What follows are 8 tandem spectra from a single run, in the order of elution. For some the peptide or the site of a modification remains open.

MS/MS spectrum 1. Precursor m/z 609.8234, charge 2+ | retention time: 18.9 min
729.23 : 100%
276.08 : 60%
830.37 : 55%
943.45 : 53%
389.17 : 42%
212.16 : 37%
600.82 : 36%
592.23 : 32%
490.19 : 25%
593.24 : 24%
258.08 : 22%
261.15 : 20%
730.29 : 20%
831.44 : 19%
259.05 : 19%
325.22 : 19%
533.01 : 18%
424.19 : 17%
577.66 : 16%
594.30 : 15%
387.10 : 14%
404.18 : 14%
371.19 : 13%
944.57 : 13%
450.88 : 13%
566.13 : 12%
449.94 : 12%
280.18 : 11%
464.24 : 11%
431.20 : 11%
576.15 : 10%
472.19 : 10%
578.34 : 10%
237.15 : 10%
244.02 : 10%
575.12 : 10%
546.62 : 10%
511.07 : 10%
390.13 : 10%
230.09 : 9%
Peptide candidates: {"M[Oxidation]KLTPVEQEK": "secure"}
Mods: oxidation on M1
Molecular formula: C52H91N13O18S
Backbone bonds with an ion: 4 of 9
Labelled peaks: b2-18 or y2-18 = 258.08, y2 or b2 = 276.08, b3-18 = 371.19, y3-17 = 387.10, b3 = 389.17, b3 isotope = 390.13, y3 = 404.18, b4-18 or y8(2+) = 472.19, b4 = 490.19, parent-18(2+) = 600.82, y6 = 729.23, y6 isotope = 730.29, y7 = 830.37, y7 isotope = 831.44, y8 = 943.45, y8 isotope = 944.57

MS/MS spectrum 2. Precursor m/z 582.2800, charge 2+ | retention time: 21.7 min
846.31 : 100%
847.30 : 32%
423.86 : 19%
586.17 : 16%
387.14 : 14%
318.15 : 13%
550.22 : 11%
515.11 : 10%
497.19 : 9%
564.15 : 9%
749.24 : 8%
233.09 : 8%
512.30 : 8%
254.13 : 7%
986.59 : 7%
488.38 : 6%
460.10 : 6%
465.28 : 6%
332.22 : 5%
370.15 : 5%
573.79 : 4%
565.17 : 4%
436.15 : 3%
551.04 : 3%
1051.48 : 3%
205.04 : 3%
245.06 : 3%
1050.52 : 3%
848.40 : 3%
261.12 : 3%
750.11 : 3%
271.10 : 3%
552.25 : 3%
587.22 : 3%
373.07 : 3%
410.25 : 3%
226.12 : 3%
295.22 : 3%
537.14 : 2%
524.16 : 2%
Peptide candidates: {"IGM[Oxidation]PYAQPDR": "secure"}
Mods: oxidation on M3
Molecular formula: C50H78N14O16S
Backbone bonds with an ion: 6 of 9
Labelled peaks: b3 = 318.15, y3-17 = 370.15, y3 = 387.14, y7(2+) = 423.86, y4-18 or y8(2+) = 497.19, y4 = 515.11, a5 = 550.22, y5 = 586.17, y5 isotope = 587.22, y6 = 749.24, y6 isotope = 750.11, y7 = 846.31, y7 isotope = 847.30, y9 = 1050.52

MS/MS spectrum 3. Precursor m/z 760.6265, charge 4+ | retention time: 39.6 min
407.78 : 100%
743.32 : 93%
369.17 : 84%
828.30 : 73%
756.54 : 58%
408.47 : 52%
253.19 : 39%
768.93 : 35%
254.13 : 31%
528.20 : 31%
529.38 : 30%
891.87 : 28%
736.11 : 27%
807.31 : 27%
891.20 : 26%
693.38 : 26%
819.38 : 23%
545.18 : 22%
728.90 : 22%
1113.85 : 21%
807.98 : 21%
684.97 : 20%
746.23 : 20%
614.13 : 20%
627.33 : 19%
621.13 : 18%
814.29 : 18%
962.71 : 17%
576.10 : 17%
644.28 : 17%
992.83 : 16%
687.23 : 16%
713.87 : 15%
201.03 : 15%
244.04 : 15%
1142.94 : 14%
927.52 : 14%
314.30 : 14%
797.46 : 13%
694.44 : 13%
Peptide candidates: {"RPDHDDLYREELDQAEQDGLVTIRR": "secure"}
Mods: none
Molecular formula: C127H203N41O46
Backbone bonds with an ion: 9 of 24
Labelled peaks: b3 = 369.17, y7(2+) = 407.78, y4-17 = 528.20, y4 = 545.18, b5 = 621.13, y5-17 = 627.33, y5 = 644.28, y12(2+) = 693.38, b11(2+) = 713.87, b6 = 736.11, y19(3+) = 768.93, y7-17 = 797.46, y14(2+) or y20(3+) = 807.31, y7 = 814.29, b13(2+) = 828.30, y22(3+) = 891.20, b14(2+) = 891.87, b15(2+) or y16-18(2+) = 927.52, b18(2+) = 1113.85

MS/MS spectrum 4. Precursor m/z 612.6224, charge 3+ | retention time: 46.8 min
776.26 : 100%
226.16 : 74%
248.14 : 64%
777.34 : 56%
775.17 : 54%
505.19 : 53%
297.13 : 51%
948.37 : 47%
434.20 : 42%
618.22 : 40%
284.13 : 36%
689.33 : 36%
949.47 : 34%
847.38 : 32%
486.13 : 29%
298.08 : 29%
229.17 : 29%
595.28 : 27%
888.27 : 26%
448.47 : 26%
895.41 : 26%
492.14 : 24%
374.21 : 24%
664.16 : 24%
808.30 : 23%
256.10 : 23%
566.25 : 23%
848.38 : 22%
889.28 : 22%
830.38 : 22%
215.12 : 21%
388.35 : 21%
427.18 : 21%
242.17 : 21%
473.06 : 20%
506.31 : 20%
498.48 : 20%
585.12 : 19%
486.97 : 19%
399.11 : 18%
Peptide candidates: {"SC[Carbamidomethyl]EDPWLTASALAGETK": "secure"}
Mods: carbamidomethylation on C2
Molecular formula: C78H122N20O29S
Backbone bonds with an ion: 10 of 16
Labelled peaks: y2 = 248.14, y4 = 434.20, b8-18(2+) = 486.13, b4 = 492.14, y5 = 505.19, y5 isotope = 506.31, y6 = 618.22, y7 = 689.33, b6 = 775.17, y8 = 776.26, y8 isotope = 777.34, y9-17 = 830.38, y9 = 847.38, y9 isotope = 848.38, b7 = 888.27, y10 = 948.37, y10 isotope = 949.47

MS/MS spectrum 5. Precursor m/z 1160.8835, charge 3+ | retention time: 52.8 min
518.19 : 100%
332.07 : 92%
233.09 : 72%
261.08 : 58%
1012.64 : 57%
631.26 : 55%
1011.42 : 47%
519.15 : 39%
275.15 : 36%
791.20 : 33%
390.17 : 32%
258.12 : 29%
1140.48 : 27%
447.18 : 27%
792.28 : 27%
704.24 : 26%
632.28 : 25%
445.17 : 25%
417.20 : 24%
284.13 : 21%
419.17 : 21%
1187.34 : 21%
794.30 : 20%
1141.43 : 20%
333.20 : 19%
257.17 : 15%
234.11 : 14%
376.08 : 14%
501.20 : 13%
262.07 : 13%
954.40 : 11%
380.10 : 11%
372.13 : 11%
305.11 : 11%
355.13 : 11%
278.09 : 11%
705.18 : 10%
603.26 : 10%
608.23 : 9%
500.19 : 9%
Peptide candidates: {"ADPYAIYSEVRPNTASLTYDLEGYSWQDQK": "probable"}
Mods: none
Molecular formula: C156H226N38O53
Backbone bonds with an ion: 11 of 29
Labelled peaks: y2-18 = 257.17, y2-17 = 258.12, y2 = 275.15, b3 = 284.13, y3-18 = 372.13, y3 = 390.17, a4 = 419.17, b4 = 447.18, b5-18 or y4-18 = 500.19, y4-17 or b5-17 = 501.20, y4 or b5 = 518.19, a6 = 603.26, b6 = 631.26, b6 isotope = 632.28, y5 = 704.24, y5 isotope = 705.18, y6 = 791.20, b7 = 794.30, y7 = 954.40, y8 = 1011.42, y9 = 1140.48, y9 isotope = 1141.43

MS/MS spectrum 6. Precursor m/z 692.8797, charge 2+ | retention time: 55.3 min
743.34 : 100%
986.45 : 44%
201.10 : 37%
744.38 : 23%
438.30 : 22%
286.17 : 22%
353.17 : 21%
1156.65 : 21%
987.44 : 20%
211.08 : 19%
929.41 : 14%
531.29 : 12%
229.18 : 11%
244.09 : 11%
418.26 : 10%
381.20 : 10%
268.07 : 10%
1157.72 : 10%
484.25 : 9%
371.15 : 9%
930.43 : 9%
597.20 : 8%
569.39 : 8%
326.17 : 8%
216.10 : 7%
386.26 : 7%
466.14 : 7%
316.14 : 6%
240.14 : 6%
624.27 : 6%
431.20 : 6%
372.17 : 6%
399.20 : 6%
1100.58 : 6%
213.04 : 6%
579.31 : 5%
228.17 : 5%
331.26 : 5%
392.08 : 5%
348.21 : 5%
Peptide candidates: {"EVGLGWPDLSALK": "secure"}
Mods: none
Molecular formula: C64H101N15O19
Backbone bonds with an ion: 8 of 12
Labelled peaks: a2 = 201.10, b2-18 = 211.08, b2 = 229.18, b3-18 = 268.07, b3 = 286.17, y3 = 331.26, a4 = 371.15, b4-18 = 381.20, b4 = 399.20, y4 = 418.26, b5-18 = 438.30, y5 = 531.29, b6-18 = 624.27, y7 = 743.34, y7 isotope = 744.38, y8 = 929.41, y8 isotope = 930.43, y9 = 986.45, y9 isotope = 987.44, y11 = 1156.65, y11 isotope = 1157.72

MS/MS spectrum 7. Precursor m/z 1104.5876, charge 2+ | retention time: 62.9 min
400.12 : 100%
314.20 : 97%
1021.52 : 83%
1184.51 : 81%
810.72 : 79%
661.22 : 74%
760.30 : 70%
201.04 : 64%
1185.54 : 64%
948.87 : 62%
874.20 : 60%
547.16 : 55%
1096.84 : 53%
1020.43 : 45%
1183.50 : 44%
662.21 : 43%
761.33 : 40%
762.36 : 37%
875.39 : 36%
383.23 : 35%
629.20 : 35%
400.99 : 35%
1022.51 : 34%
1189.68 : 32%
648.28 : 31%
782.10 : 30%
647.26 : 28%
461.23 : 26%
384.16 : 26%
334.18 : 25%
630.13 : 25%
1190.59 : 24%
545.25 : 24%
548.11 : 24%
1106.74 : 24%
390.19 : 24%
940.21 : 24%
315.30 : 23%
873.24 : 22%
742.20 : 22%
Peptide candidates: {"SLIFEGLQHYFIVNFPQR": "secure"}
Mods: none
Molecular formula: C106H154N26O26
Backbone bonds with an ion: 10 of 17
Labelled peaks: b2 = 201.04, b3 = 314.20, y3 = 400.12, y3 isotope = 400.99, b4 = 461.23, y4 = 547.16, y4 isotope = 548.11, b6-18 = 629.20, b6 = 647.26, y5 = 661.22, y6-18 or b7-18 = 742.20, y6 or b7 = 760.30, y7 = 873.24, y8 = 1020.43, y9 = 1183.50

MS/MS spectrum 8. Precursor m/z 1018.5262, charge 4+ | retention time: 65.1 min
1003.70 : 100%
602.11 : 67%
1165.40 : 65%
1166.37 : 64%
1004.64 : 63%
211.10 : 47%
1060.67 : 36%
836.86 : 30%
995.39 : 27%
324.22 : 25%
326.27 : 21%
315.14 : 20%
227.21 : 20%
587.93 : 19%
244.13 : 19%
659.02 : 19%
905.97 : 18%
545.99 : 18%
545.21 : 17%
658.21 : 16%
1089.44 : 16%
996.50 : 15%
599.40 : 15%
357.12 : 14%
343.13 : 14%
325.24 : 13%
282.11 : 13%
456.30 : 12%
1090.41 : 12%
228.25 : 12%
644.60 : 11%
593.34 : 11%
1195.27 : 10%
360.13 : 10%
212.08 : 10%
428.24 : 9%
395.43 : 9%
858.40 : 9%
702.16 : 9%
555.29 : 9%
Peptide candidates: {"FSLM[Oxidation]HQAEELLINEAPIIPVYFYNQVHLQNEQVK": "uncertain"}
Labelled peaks: y3-17 = 357.12, b9(2+) = 545.21, y5-18 = 599.40, b10(2+) = 602.11, b11(2+) = 658.21, b14(2+) = 836.86, y7 = 858.40, y8 = 995.39, y8 isotope = 996.50, y16(2+) = 1003.70, b9 = 1089.44, b9 isotope = 1090.41, y19(2+) = 1165.40

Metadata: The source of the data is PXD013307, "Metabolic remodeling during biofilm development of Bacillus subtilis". Organism: Bacillus subtilis subsp. subtilis NCIB 3610 = ATCC 6051 = DSM 10. The sample: strain: NCIB 3610; material: pellicle biofilm cells; time: 32 h. For digestion, trypsin was used. The fragments were produced by HCD. The fragment scans are low resolution (about ±0.5 m/z).